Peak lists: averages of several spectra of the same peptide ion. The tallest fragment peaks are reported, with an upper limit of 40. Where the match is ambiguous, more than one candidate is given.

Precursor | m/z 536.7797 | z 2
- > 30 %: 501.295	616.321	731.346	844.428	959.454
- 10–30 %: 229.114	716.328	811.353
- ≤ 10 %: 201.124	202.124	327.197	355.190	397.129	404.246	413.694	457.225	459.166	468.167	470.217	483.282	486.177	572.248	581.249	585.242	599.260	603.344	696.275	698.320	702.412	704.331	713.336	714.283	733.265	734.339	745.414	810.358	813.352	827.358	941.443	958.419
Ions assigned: 404.246 [y4]; 501.295 [y5]; 616.321 [y6]; 731.346 [y7]; 844.428 [y8]; 959.454 [y9]; 229.114 [b2]; 457.225 [b4]; 572.248 [b5]; 827.358 [b8]; 483.282 [y5-H2O]; 713.336 [y7-H2O]; 941.443 [y9-H2O]; 201.124 [a2]; 355.190 [internal PSAV]; 459.166 [internal DLDD]
Proposed peptide: LDLDDPSAVK
Reliability: very high, 99%
Close rivals: -
Modified residues: none; Formula: C46H77N11O18; Explained intensity: 75%; Bonds covered: 7 of 9

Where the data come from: Taxon: Zea mays. Dissociation method: CID.